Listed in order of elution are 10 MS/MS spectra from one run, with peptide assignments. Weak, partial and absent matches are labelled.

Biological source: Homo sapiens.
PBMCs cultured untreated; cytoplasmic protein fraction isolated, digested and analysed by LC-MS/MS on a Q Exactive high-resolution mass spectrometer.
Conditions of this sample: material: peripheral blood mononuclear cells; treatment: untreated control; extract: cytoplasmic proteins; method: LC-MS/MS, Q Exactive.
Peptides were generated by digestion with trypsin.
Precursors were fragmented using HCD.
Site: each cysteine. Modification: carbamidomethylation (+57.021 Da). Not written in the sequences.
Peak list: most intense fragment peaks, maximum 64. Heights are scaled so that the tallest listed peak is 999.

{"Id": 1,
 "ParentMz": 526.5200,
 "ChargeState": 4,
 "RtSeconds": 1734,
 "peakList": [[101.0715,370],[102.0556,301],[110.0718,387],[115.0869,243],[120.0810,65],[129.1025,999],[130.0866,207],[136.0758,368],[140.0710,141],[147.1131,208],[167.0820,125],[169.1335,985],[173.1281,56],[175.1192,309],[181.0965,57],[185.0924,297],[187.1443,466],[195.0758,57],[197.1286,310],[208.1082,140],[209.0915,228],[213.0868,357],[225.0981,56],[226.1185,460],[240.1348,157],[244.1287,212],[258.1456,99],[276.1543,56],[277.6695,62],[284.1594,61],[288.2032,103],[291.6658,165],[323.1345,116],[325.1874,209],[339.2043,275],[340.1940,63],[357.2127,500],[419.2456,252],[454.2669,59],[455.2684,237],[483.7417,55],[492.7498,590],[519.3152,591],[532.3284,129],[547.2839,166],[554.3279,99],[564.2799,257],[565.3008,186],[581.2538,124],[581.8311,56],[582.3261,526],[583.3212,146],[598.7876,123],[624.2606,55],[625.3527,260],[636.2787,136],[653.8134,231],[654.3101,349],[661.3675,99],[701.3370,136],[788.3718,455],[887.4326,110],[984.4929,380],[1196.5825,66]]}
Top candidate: DKLPQPVQ(deam)PDPVSHCKEK [75%]; or DKLPQPVQPDPVSHCKEK picked at isotope +1 [25%]
The extra dalton could be deamidation or an isotope peak.
Assigned peaks (first sequence): {"y1": 147.1131, "y2": 276.1543, "y4": 564.2799, "y5": 701.3370, "y6": 788.3718, "y7": 887.4326, "y8": 984.4929, "y8++": 492.7498, "y10": 1196.5825, "y10++": 598.7876, "b2": 244.1287, "b3": 357.2127, "b4": 454.2669, "b5": 582.3261, "b5++": 291.6658, "b6++": 340.1940, "y1-H2O": 129.1025, "y1-NH3": 130.0866, "y2-H2O": 258.1456, "y8-H2O++": 483.7417, "y11-H2O++": 654.3101, "b2-H2O": 226.1185, "b3-H2O": 339.2043, "b5-NH3": 565.3008, "b6-H2O": 661.3675, "a5": 554.3279, "internal-PVS": 284.1594, "internal-QPV": 325.1874, "internal-PVSHC": 581.2538, "immonium Q": 101.0715, "immonium E": 102.0556, "immonium H": 110.0718}

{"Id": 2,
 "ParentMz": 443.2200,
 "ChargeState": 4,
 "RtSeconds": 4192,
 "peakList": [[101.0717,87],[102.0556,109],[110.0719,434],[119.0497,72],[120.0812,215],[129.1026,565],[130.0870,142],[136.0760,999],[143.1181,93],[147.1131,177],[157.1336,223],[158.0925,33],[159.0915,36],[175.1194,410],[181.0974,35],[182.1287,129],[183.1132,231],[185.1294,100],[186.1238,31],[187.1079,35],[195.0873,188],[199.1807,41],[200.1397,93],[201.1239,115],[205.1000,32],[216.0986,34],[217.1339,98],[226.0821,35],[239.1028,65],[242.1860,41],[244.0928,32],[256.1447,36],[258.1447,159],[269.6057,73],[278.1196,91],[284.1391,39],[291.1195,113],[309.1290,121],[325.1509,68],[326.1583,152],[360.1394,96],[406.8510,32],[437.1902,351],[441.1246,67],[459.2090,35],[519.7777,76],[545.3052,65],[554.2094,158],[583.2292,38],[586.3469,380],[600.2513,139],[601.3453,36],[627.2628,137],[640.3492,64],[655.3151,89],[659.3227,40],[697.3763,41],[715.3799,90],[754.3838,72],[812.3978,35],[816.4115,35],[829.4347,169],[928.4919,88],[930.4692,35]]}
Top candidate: HGNQYIQ(deam)VNEPWKR [50%]; or HGNQYIQVNEPWKR picked at isotope +1 [40%]
The extra dalton could be deamidation or an isotope peak.
Assigned peaks (first sequence): {"y1": 175.1194, "y4": 586.3469, "y5": 715.3799, "y6": 829.4347, "y7": 928.4919, "b2": 195.0873, "b3": 309.1290, "b4": 437.1902, "b5": 600.2513, "y1-NH3": 158.0925, "y5-H2O": 697.3763, "y6-NH3": 812.3978, "b3-H2O": 291.1195, "b5-NH3": 583.2292, "internal-NE-CO": 216.0986, "internal-NE-H2O": 226.0821, "internal-NE": 244.0928, "internal-PW-CO": 256.1447, "internal-PW": 284.1391, "immonium Q": 101.0717, "immonium E": 102.0556, "immonium H": 110.0719, "immonium Y": 136.0760, "immonium W": 159.0915}

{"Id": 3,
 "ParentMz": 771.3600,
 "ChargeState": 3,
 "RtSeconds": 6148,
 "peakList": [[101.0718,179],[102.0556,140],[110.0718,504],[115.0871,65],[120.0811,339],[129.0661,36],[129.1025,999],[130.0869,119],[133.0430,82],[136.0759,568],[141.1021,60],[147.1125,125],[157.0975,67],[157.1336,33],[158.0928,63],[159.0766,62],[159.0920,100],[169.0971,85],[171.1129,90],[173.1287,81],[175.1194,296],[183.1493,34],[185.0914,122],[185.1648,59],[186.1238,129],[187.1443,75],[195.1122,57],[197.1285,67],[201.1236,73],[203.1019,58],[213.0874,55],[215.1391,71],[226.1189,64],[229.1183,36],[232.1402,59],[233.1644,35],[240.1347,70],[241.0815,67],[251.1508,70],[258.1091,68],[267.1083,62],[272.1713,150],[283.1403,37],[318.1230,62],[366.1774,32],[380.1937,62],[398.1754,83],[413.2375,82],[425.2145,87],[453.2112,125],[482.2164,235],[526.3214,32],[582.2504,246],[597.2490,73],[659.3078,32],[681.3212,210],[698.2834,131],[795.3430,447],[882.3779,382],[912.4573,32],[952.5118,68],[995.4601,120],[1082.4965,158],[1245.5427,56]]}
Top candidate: SDLHEVKQEYSISPTDFCR picked at isotope +1 [85%]; or other [15%]
Assigned peaks: {"y1": 175.1194, "y3": 482.2164, "y4": 597.2490, "y5": 698.2834, "y6": 795.3430, "y6++": 398.1754, "y7": 882.3779, "y8": 995.4601, "y9": 1082.4965, "y10": 1245.5427, "b4": 453.2112, "b5": 582.2504, "b6": 681.3212, "y1-NH3": 158.0928, "y2-NH3": 318.1230, "a4": 425.2145, "internal-SP-CO": 157.0975, "internal-SI-CO": 173.1287, "internal-SP": 185.0914, "internal-SI": 201.1236, "internal-DL": 229.1183, "internal-LH": 251.1508, "internal-QE": 258.1091, "internal-HE": 267.1083, "internal-DLH": 366.1774, "internal-LHE": 380.1937, "immonium Q": 101.0718, "immonium E": 102.0556, "immonium H": 110.0718, "immonium F": 120.0811, "immonium C(cam)": 133.0430, "immonium Y": 136.0759}

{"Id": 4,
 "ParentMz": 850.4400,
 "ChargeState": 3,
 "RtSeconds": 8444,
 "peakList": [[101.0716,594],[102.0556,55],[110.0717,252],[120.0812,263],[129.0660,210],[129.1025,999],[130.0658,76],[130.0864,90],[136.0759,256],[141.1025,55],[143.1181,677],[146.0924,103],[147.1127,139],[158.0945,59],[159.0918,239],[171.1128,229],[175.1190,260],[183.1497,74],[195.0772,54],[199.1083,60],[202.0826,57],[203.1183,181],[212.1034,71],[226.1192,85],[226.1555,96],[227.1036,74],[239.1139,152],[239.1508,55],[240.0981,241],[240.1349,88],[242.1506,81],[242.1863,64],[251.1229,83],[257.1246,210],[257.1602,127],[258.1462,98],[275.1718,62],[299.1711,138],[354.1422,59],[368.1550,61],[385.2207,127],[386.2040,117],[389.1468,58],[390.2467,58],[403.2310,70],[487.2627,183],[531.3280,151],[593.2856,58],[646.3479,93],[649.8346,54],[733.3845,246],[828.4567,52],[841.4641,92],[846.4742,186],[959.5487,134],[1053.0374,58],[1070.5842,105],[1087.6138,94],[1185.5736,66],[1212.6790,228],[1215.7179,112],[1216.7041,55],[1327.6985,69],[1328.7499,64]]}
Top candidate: GLQQQN(deam)SDWYLKQLLSDKQQK [35%]; or GLQQQ(deam)NSDWYLKQLLSDKQQK [20%]; or GLQQQNSDWYLKQLLSDKQQK picked at isotope +1 [20%]; or GLQQ(deam)QNSDWYLKQLLSDKQQK [20%]
Assigned peaks (first sequence): {"y1": 147.1127, "y2": 275.1718, "y3": 403.2310, "y4": 531.3280, "y5": 646.3479, "y6": 733.3845, "y7": 846.4742, "y8": 959.5487, "y9": 1087.6138, "y10": 1215.7179, "b2": 171.1128, "b3": 299.1711, "y1-H2O": 129.1025, "y1-NH3": 130.0864, "y2-H2O": 257.1602, "y2-NH3": 258.1462, "y3-H2O": 385.2207, "y3-NH3": 386.2040, "y7-H2O": 828.4567, "y9-NH3": 1070.5842, "y17-H2O++": 1053.0374, "a2": 143.1181, "internal-SDW": 389.1468, "immonium Q": 101.0716, "immonium Y": 136.0759, "immonium W": 159.0918}

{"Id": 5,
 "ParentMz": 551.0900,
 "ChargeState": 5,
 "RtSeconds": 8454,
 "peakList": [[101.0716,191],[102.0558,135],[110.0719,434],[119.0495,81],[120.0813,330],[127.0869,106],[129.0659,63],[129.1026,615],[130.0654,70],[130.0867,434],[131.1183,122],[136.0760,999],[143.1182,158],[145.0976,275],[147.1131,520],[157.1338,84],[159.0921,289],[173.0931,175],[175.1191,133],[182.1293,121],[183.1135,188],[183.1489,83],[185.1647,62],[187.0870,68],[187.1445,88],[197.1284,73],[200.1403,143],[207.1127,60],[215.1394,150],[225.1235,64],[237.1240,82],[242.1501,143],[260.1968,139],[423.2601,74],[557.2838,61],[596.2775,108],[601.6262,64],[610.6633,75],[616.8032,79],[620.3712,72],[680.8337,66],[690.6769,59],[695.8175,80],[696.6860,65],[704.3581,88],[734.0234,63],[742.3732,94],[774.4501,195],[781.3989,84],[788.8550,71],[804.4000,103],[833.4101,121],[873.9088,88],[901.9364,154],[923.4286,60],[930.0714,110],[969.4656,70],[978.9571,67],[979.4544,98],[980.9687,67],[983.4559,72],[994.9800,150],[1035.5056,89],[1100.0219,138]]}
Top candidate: IQVWHEEHRGMLREDAVLEYLK [90%]
Assigned peaks: {"y1": 147.1131, "y2": 260.1968, "y3": 423.2601, "y15+++": 610.6633, "y17+++": 696.6860, "y18+++": 742.3732, "y19+++": 804.4000, "b2": 242.1501, "y1-H2O": 129.1026, "y1-NH3": 130.0867, "b2-NH3": 225.1235, "b17-NH3++": 1035.5056, "immonium Q": 101.0716, "immonium E": 102.0558, "immonium H": 110.0719, "immonium Y": 136.0760, "immonium W": 159.0921}

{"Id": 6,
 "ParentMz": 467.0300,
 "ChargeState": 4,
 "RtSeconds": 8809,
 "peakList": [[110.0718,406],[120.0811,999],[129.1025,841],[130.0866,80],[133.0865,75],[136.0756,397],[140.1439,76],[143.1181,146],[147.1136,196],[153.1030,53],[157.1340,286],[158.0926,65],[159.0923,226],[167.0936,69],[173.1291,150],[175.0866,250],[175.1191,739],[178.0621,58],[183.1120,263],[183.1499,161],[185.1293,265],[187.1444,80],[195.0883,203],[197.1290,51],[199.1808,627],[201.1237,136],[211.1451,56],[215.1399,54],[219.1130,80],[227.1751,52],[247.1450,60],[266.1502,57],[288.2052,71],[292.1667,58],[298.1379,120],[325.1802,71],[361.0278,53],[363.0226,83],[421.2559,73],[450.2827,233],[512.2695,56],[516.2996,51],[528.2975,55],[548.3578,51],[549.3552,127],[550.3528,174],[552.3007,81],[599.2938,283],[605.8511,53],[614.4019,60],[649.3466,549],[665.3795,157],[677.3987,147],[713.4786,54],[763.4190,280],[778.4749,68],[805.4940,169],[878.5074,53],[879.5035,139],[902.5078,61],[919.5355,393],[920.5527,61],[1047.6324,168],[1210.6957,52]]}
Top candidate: LIIN(deam)SLYKNKEIFLR [90%]; or LIINSLYKNKEIFLR picked at isotope +1 [5%]
The extra dalton could be deamidation or an isotope peak.
Assigned peaks (first sequence): {"y1": 175.1191, "y2": 288.2052, "y4": 548.3578, "y5": 677.3987, "y6": 805.4940, "y7": 919.5355, "y8": 1047.6324, "y9": 1210.6957, "y9++": 605.8511, "y12++": 763.4190, "b2": 227.1751, "y1-NH3": 158.0926, "y7-NH3": 902.5078, "a2": 199.1808, "immonium F": 120.0811, "immonium Y": 136.0756}

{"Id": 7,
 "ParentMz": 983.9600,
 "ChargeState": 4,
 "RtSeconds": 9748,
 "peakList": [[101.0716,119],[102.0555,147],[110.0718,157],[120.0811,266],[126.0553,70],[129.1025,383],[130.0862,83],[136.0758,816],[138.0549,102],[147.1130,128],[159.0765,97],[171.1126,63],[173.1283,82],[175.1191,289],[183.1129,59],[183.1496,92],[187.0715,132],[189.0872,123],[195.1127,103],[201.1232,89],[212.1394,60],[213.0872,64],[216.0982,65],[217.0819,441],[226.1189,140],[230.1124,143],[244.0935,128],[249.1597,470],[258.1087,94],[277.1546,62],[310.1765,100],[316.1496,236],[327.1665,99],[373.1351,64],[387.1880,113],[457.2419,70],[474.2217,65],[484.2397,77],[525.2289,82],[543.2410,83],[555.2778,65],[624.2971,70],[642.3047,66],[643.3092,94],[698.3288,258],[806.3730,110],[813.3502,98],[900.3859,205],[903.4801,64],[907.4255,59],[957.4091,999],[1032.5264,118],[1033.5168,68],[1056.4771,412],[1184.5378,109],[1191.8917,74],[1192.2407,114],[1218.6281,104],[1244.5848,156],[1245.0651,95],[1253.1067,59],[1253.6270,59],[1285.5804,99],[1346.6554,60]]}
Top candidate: SEVASSVFSSSSTQGVTNHAPLSGESLTQVGSDCYTVR picked at isotope +1 [60%]; or SEVASSVFSSSSTQGVTN(deam)HAPLSGESLTQVGSDCYTVR [20%]; or SEVASSVFSSSSTQ(deam)GVTNHAPLSGESLTQVGSDCYTVR [10%]
Assigned peaks (first sequence): {"y1": 175.1191, "y5": 698.3288, "y6": 813.3502, "y7": 900.3859, "y8": 957.4091, "y9": 1056.4771, "y10": 1184.5378, "y11": 1285.5804, "b2": 217.0819, "b3": 316.1496, "b4": 387.1880, "b5": 474.2217, "b6-H2O": 543.2410, "b7-H2O": 642.3047, "a2": 189.0872, "internal-AS": 159.0765, "internal-VA": 171.1126, "internal-VT-CO": 173.1283, "internal-VT-H2O": 183.1129, "internal-GE": 187.0715, "internal-VT": 201.1232, "internal-TN": 216.0982, "internal-TQ": 230.1124, "internal-PLSGE": 484.2397, "immonium Q": 101.0716, "immonium E": 102.0555, "immonium H": 110.0718, "immonium F": 120.0811, "immonium Y": 136.0758, "b7-H2O M+1": 643.3092}

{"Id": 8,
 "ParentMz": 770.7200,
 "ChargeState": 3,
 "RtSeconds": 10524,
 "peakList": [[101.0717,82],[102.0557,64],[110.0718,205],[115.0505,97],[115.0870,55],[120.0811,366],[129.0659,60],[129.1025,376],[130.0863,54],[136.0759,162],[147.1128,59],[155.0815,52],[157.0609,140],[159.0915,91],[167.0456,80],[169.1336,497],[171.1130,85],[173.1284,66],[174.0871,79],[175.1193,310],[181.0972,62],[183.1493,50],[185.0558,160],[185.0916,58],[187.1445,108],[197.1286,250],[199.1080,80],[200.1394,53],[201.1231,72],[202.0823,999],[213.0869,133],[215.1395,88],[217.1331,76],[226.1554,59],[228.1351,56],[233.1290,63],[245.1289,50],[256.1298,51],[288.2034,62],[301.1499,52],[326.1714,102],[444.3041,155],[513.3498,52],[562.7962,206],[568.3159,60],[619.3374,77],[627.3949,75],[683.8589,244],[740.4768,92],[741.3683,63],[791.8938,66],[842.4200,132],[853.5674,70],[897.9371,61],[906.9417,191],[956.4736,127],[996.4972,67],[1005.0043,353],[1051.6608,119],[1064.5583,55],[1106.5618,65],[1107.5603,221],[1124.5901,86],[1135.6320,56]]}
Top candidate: SNVPVETTDEIPFSFSDRLR picked at isotope +1 [90%]
Assigned peaks: {"y1": 175.1193, "y2": 288.2034, "y3": 444.3041, "y9": 1124.5901, "y9++": 562.7962, "y10++": 619.3374, "y11++": 683.8589, "y12++": 741.3683, "y13++": 791.8938, "y14++": 842.4200, "y15++": 906.9417, "y16++": 956.4736, "y17++": 1005.0043, "b2": 202.0823, "b3": 301.1499, "y9-NH3": 1107.5603, "y15-H2O++": 897.9371, "y17-NH3++": 996.4972, "b2-NH3": 185.0558, "a2": 174.0871, "internal-VP-CO": 169.1336, "internal-VP": 197.1286, "internal-PF-CO": 217.1331, "internal-PF": 245.1289, "internal-PVE": 326.1714, "immonium E": 102.0557, "immonium F": 120.0811}

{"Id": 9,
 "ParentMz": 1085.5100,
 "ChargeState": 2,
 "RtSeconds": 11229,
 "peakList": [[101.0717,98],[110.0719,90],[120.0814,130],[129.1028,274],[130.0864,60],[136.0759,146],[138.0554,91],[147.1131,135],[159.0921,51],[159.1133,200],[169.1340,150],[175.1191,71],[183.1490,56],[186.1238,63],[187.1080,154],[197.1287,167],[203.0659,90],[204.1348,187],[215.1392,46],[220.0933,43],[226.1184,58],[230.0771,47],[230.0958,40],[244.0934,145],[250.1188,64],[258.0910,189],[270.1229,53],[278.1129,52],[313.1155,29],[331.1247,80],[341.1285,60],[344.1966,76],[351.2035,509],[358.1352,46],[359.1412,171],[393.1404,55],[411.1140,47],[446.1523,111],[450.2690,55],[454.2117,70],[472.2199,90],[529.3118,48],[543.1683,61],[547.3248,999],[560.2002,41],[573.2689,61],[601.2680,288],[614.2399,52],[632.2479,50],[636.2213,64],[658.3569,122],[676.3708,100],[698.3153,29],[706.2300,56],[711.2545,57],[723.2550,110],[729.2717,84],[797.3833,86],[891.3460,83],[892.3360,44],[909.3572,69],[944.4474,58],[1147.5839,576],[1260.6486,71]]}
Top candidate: SVSDQDNYIPCTLEPVFGK picked at isotope +1 [90%]
Assigned peaks: {"y1": 147.1131, "y2": 204.1348, "y3": 351.2035, "y4": 450.2690, "y5": 547.3248, "y6": 676.3708, "y10": 1147.5839, "b2": 187.1080, "b6": 632.2479, "b8": 909.3572, "y1-H2O": 129.1028, "y1-NH3": 130.0864, "y2-H2O": 186.1238, "y6-H2O": 658.3569, "b6-H2O": 614.2399, "b7-NH3": 729.2717, "b8-H2O": 891.3460, "b8-NH3": 892.3360, "a2": 159.1133, "internal-PV-CO": 169.1340, "internal-PV": 197.1287, "internal-SD": 203.0659, "internal-TL": 215.1392, "internal-DN": 230.0771, "internal-PC-CO": 230.0958, "internal-DQ": 244.0934, "internal-NY-CO": 250.1188, "internal-PC": 258.0910, "internal-NY": 278.1129, "internal-SDQ-H2O": 313.1155, "internal-SDQ": 331.1247, "internal-PCT-H2O": 341.1285, "internal-PVF": 344.1966, "internal-QDN": 358.1352, "internal-PCT": 359.1412, "internal-DNY": 393.1404, "internal-SDQD": 446.1523, "internal-IPCT": 472.2199, "internal-PCTLE": 601.2680, "internal-PCTLEP": 698.3153, "immonium Q": 101.0717, "immonium F": 120.0814, "immonium Y": 136.0759}

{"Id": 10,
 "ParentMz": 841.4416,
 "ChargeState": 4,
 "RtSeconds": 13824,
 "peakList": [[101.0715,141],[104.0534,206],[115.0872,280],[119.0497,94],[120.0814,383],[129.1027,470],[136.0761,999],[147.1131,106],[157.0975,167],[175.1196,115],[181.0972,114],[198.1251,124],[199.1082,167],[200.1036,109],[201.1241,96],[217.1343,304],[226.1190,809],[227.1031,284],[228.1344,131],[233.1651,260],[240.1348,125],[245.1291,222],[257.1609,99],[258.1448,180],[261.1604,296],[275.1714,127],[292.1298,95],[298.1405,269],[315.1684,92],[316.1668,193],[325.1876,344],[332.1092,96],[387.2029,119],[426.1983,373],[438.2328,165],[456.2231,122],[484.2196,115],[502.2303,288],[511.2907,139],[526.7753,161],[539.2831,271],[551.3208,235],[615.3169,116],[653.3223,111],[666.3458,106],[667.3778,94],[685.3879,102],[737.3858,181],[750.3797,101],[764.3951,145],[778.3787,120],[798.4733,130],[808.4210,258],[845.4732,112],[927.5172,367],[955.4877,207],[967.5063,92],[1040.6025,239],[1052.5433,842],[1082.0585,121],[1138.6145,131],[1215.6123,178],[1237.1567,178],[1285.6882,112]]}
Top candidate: GVAEKTVLELMNPEAQLPQVYPFAADLYQK [99%]
Assigned peaks: {"y1": 147.1131, "y2": 275.1714, "y3": 438.2328, "y4": 551.3208, "y5": 666.3458, "y6": 737.3858, "y7": 808.4210, "y8": 955.4877, "y9": 1052.5433, "y9++": 526.7753, "y10": 1215.6123, "b2": 157.0975, "b3": 228.1344, "b7": 685.3879, "b8": 798.4733, "b9": 927.5172, "b10": 1040.6025, "b12": 1285.6882, "y2-H2O": 257.1609, "y2-NH3": 258.1448, "b7-H2O": 667.3778, "a2": 129.1027, "internal-PQ-CO": 198.1251, "internal-PE-CO": 199.1082, "internal-AQ": 200.1036, "internal-TV": 201.1241, "internal-PF-CO": 217.1343, "internal-PQ": 226.1190, "internal-PE": 227.1031, "internal-PF": 245.1291, "internal-YQ": 292.1298, "internal-PEA": 298.1405, "internal-PFA": 316.1668, "internal-PQV": 325.1876, "internal-PFAA": 387.2029, "internal-PEAQ": 426.1983, "internal-PFAAD": 502.2303, "internal-PEAQL": 539.2831, "internal-PFAADL": 615.3169, "immonium Q": 101.0715, "immonium M": 104.0534, "immonium F": 120.0814, "immonium Y": 136.0761}